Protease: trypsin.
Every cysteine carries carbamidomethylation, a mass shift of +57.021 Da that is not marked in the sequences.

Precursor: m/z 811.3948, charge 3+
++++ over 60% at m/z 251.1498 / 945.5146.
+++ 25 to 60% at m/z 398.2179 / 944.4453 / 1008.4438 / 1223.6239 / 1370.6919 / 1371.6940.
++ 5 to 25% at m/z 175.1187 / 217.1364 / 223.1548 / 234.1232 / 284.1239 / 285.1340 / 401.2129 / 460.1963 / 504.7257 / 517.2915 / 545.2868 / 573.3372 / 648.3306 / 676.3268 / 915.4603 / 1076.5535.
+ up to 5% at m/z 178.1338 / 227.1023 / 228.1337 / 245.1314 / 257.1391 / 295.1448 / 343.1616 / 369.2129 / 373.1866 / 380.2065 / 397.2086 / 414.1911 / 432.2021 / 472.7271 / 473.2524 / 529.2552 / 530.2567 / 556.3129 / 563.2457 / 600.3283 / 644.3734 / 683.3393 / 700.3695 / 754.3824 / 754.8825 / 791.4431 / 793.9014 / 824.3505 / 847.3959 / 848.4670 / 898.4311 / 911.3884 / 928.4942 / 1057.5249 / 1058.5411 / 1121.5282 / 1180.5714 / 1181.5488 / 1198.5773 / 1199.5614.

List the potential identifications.
1. MLLDNINTPEGIIPSM[Oxidation]FEPER, probable

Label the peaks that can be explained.
  175.1187 y(1)
  217.1364 a(2)
  245.1314 b(2)
  401.2129 y(3)
  472.7271 y(8)-CH4SO^2
  504.7257 y(8)^2
  530.2567 y(4)
  683.3393 b(6)-NH3
  700.3695 b(6)
  847.3959 y(7)-CH4SO
  898.4311 b(8)-NH3
  911.3884 y(7)
  915.4603 b(8)
  944.4453 y(8)-CH4SO
  1008.4438 y(8)
  1057.5249 y(9)-CH4SO
  1121.5282 y(9)
  1180.5714 b(11)-H2O
  1181.5488 b(11)-NH3
  1198.5773 b(11)